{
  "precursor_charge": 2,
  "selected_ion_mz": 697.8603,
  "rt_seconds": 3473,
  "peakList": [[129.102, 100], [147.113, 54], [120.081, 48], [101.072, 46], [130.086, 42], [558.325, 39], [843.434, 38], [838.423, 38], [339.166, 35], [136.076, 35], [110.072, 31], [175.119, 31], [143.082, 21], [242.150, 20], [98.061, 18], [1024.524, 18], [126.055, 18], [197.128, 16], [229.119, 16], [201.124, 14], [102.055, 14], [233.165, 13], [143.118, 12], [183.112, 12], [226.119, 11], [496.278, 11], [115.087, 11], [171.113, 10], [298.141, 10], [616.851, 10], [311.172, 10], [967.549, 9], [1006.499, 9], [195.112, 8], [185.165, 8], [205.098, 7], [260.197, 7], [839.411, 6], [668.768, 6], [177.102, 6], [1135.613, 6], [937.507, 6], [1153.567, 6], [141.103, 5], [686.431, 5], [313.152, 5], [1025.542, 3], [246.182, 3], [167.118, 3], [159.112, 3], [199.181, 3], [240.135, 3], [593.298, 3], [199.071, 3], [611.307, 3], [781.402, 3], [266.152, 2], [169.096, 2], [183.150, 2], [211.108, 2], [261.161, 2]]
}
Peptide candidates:
  AAVESVGGLDSYVK (99%)
Mods: none
Elemental formula: C61H99N15O22
Monoisotopic mass: 1393.7089 Da
Intensity explained: 41%
Backbone bonds with an ion: 10 of 13
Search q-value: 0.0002
Residues whose order the peaks leave open: G8-L9, S11-Y12
Peak identities: imm E 102.055 | a_2 115.087 | y_1-H2O 129.102 | y_1-NH3 130.086 | imm Y 136.076 | b_2 143.082 | y_1 147.113 | b_3 242.150 | y_2 246.182 | y_4 496.278 | y_5-H2O 593.298 | y_5 611.307 | y_7 781.402 | y_8 838.423 | y_9 937.507 | y_10 1024.524 | y_11 1153.567

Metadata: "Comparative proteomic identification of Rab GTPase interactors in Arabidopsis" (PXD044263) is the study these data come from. The sample analysed here came from Arabidopsis thaliana. Sample details: strain: Col-0; material: roots; treatment: naphthyl acetic acid; dose: 5 µM; time: 3 days after treatment (17 days growth); medium: 0.3x Murashige and Skoog, 1% sucrose, liquid; extract: anti-GFP co-immunoprecipitation of crosslinked microsomes. Cleaved with trypsin. The mass spectrometer was Q Exactive.